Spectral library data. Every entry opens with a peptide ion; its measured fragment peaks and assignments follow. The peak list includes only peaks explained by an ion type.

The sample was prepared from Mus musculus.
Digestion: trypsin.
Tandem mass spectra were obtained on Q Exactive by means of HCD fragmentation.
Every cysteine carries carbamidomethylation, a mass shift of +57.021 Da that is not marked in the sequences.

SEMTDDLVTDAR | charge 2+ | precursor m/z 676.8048
m/z 102.056; I 4.1; annotation E immonium
m/z 104.054; I 29.4; annotation M immonium
m/z 175.120; I 10.1; annotation y1
m/z 189.088; I 50.6; annotation a2
m/z 201.125; I 6.4; annotation internal-VT
m/z 205.101; I 9.4; annotation internal-MT-28
m/z 215.085; I 3.9; annotation internal-MT-18
m/z 217.082; I 100.0; annotation b2
m/z 233.096; I 14.3; annotation internal-MT
m/z 246.157; I 55.3; annotation y2
m/z 330.114; I 5.8; annotation b3-18
m/z 332.109; I 6.5; annotation internal-TDD
m/z 348.123; I 15.5; annotation b3
m/z 361.185; I 9.5; annotation y3
m/z 431.165; I 6.3; annotation b4-18
m/z 449.171; I 5.0; annotation b4
m/z 462.231; I 37.5; annotation y4
m/z 463.147; I 6.1; annotation internal-MTDD
m/z 559.761; I 10.4; annotation y10-18^2
m/z 561.301; I 38.5; annotation y5
m/z 568.767; I 4.8; annotation y10^2
m/z 674.386; I 24.7; annotation y6
m/z 789.412; I 29.8; annotation y7
m/z 904.439; I 57.2; annotation y8
m/z 987.471; I 4.0; annotation y9-18
m/z 1005.488; I 71.1; annotation y9
m/z 1136.530; I 41.8; annotation y10
Probability correct: 99%

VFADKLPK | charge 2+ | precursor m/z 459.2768
m/z 70.066; I 3.9; annotation P immonium
m/z 72.082; I 100.0; annotation V immonium
m/z 84.082; I 8.3; annotation K-17 immonium
m/z 86.097; I 19.5; annotation L/I immonium
m/z 120.081; I 70.7; annotation F immonium
m/z 129.103; I 13.2; annotation y1-18
m/z 130.086; I 3.3; annotation y1-17
m/z 147.113; I 7.8; annotation y1
m/z 191.119; I 3.9; annotation internal-FA-28
m/z 219.114; I 3.8; annotation internal-FA
m/z 219.150; I 87.9; annotation a2
m/z 226.155; I 7.2; annotation y2-18
m/z 244.129; I 2.0; annotation internal-DK
m/z 244.166; I 30.7; annotation y2
m/z 247.145; I 28.4; annotation b2
m/z 315.167; I 6.2; annotation internal-ADK
m/z 318.183; I 1.9; annotation b3
m/z 334.141; I 2.7; annotation internal-FAD
m/z 336.209; I 5.5; annotation y6^2
m/z 357.213; I 1.9; annotation internal-DKL
m/z 357.252; I 7.0; annotation y3
m/z 409.743; I 42.1; annotation y7^2
m/z 428.252; I 25.0; annotation internal-ADKL
m/z 433.205; I 1.1; annotation b4
m/z 462.235; I 4.9; annotation internal-FADK
m/z 485.345; I 9.7; annotation y4
m/z 600.374; I 9.5; annotation y5
m/z 653.398; I 1.8; annotation y6-18
m/z 656.379; I 1.1; annotation b6-18
m/z 671.410; I 45.0; annotation y6
m/z 674.385; I 3.2; annotation b6
m/z 818.479; I 8.8; annotation y7
Probability correct: 99%

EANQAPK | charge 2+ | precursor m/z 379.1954
m/z 70.066; I 12.9; annotation P immonium
m/z 84.045; I 32.6; annotation E-18 immonium
m/z 84.082; I 21.9; annotation K-17 immonium
m/z 87.056; I 15.2; annotation N immonium
m/z 101.072; I 6.9; annotation Q immonium
m/z 101.108; I 2.7; annotation K immonium
m/z 102.056; I 14.6; annotation a1
m/z 129.103; I 20.1; annotation y1-18
m/z 130.087; I 15.5; annotation y1-17
m/z 147.113; I 37.8; annotation y1
m/z 169.097; I 2.8; annotation internal-AP
m/z 173.093; I 18.0; annotation a2
m/z 183.077; I 38.3; annotation b2-18
m/z 201.087; I 2.2; annotation b2
m/z 226.155; I 15.0; annotation y2-18
m/z 243.109; I 10.6; annotation internal-NQ
m/z 244.166; I 100.0; annotation y2
m/z 270.645; I 1.9; annotation y5-17^2
m/z 279.156; I 2.2; annotation y5^2
m/z 297.120; I 26.1; annotation b3-18
m/z 314.147; I 25.0; annotation internal-ANQ
m/z 315.204; I 52.8; annotation y3
m/z 425.178; I 10.2; annotation b4-18
m/z 426.237; I 13.3; annotation y4-17
m/z 443.260; I 7.5; annotation y4
m/z 496.217; I 3.0; annotation b5-18
m/z 557.304; I 7.7; annotation y5
Probability correct: 99%